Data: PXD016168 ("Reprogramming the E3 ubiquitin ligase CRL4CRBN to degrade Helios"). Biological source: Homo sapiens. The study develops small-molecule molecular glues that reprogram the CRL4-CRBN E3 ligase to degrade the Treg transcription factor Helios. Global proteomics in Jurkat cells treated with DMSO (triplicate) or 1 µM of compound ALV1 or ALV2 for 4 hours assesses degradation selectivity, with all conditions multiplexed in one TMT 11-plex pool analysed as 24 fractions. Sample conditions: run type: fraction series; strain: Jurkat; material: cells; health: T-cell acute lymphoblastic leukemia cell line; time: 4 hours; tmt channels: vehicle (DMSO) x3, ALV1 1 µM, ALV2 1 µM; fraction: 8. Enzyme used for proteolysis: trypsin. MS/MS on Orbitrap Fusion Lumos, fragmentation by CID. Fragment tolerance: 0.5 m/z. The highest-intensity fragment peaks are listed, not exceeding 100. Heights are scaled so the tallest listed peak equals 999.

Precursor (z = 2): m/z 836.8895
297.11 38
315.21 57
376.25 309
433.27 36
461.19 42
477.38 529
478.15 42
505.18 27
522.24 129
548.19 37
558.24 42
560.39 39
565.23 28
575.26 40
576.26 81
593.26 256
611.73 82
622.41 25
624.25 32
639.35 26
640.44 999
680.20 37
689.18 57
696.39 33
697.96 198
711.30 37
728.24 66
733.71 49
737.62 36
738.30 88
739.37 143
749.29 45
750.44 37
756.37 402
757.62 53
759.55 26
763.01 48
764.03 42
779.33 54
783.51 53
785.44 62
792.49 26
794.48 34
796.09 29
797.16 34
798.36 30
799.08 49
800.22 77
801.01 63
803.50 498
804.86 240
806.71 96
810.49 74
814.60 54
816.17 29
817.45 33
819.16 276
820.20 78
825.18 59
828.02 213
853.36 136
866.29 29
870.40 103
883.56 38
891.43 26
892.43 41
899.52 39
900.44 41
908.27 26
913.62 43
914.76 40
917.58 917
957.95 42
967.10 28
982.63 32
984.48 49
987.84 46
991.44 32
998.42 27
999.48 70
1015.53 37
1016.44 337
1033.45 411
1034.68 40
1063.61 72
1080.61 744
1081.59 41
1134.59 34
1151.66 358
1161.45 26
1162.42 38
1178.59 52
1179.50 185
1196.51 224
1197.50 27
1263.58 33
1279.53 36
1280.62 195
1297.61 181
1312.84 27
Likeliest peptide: DYNEAYNYYTK(+229.16)
Probability: 0.99
Calculated mass: 1671.7620 Da
Protein match: DnaJ homolog subfamily C member 7 (DNAJC7, Q99615)
Position in protein: 43-53
Taxon: Homo sapiens
Precursor neutral mass: 1671.764 Da
Explained peaks: 376.25 is y(1), 477.38 is y(2), 640.44 is y(3), 803.50 is y(4), 917.58 is y(5), 1080.61 is y(6), 1151.66 is y(7), 1280.62 is y(8), 697.96 is y(9)++, 522.24 is b(4), 593.26 is b(5), 756.37 is b(6), 870.40 is b(7), 1033.45 is b(8), 1196.51 is b(9), 1297.61 is b(10), 622.41 is y(3)-H2O, 899.52 is y(5)-H2O, 1063.61 is y(6)-NH3, 1134.59 is y(7)-NH3, 505.18 is b(4)-NH3, 575.26 is b(5)-H2O, 576.26 is b(5)-NH3, 738.30 is b(6)-H2O, 739.37 is b(6)-NH3, 853.36 is b(7)-NH3, 1016.44 is b(8)-NH3, 1178.59 is b(9)-H2O, 1179.50 is b(9)-NH3, 1279.53 is b(10)-H2O, 565.23 is a(5), 828.02 is prec-H2O++, 1081.59 is y(6) iso1, 1197.50 is b(9) iso1